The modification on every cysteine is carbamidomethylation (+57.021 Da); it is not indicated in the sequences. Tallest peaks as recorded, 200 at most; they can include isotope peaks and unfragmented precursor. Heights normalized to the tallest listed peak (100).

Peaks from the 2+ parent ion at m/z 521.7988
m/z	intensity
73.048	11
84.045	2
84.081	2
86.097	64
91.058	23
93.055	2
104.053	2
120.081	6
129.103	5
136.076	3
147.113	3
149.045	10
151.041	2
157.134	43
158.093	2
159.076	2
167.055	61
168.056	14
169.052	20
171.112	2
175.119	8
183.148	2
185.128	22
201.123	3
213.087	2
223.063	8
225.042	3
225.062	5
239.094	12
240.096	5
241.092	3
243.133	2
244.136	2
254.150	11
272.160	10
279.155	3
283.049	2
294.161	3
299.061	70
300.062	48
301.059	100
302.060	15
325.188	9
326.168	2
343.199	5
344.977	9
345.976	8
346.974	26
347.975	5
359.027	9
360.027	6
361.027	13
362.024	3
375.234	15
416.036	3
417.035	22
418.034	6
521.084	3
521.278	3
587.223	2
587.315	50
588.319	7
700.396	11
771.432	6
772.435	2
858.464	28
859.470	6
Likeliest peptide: ALSALPDLSR
Chance of being right: 99%
Modifications: none
Elemental formula: C45H79N13O15
Explained intensity: 35%
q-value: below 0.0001
Protein's organism: Caulobacter vibrioides
Observed mass: 1041.583 Da
Order taken from the database: A1-L2, P6-D7, L8-S9
Assigned peaks:
175.119	y1
375.234	y3
587.315	y5
294.161	y5++
700.396	y6
771.432	y7
858.464	y8
185.128	b2
272.160	b3
343.199	b4
158.093	y1-NH3
254.150	b3-H2O
325.188	b4-H2O
157.134	a2
326.168	LPD internal
86.097	immonium L/I
588.319	y5 isotope
772.435	y7 isotope
859.470	y8 isotope

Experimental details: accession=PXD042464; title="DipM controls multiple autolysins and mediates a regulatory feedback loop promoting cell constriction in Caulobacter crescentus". The sample under study is from Caulobacter vibrioides. Sample details: strain: NA1000 derivative; material: cells; extract: anti-FLAG co-immunoprecipitation after formaldehyde crosslinking. Digestion of the proteins employed trypsin. MS instrument: Q Exactive Plus | fragmentation: HCD.